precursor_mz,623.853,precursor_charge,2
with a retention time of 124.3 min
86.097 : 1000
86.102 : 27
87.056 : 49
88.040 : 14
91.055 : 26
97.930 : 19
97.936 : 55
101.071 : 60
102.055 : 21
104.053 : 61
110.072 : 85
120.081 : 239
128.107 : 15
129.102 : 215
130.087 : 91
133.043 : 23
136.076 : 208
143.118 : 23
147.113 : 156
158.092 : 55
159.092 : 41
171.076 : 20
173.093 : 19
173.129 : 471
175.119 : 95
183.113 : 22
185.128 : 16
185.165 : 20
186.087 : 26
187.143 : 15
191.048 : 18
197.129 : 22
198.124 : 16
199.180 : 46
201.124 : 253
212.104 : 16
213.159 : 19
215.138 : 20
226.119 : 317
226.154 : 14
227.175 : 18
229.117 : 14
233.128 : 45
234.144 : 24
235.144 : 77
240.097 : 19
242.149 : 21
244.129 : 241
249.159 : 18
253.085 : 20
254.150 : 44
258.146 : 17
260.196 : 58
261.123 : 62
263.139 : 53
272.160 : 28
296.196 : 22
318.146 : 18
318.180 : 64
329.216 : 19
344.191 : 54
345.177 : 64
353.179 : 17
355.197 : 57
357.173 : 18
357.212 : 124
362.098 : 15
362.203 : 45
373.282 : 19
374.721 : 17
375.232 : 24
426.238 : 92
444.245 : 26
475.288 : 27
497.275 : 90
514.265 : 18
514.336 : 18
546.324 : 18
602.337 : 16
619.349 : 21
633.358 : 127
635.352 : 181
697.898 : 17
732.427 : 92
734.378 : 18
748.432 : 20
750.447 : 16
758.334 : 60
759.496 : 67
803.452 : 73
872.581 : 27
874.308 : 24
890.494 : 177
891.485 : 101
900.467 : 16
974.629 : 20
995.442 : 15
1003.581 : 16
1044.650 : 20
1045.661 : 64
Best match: [Carbamyl]-SLLSAVSAIQSK
Conf.: fairly high
Chemical formula: C53H95N15O19; Theoretical neutral mass: 1245.6929 Da; Backbone bonds with an ion: 10 of 11; Taxon: Nematostella vectensis; Residues whose order the peaks leave open: S1-L2
Annotated peaks:
86.097 → imm(L/I)
101.071 → imm(Q)
129.102 → y1-H2O
130.087 → y1-NH3
147.113 → y1
173.129 → internal LS-CO
183.113 → internal LS-H2O
185.128 → internal AI
199.180 → internal LL-CO
201.124 → internal LS
226.119 → b2-H2O
227.175 → internal LL
234.144 → y2
242.149 → internal IQ
244.129 → b2
254.150 → internal LSA-H2O
258.146 → internal SAV
272.160 → internal LSA
329.216 → a3
344.191 → y3-H2O
345.177 → y3-NH3
357.212 → b3
362.203 → y3
426.238 → b4-H2O
444.245 → b4
475.288 → y4
497.275 → b5-H2O
546.324 → y5
633.358 → y6
732.427 → y7
890.494 → y9
1003.581 → y10

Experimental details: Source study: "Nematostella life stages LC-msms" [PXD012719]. Organism(s): Nematostella vectensis. Protein cleavage by trypsin. The spectra come from Q Exactive, and fragmentation was by HCD.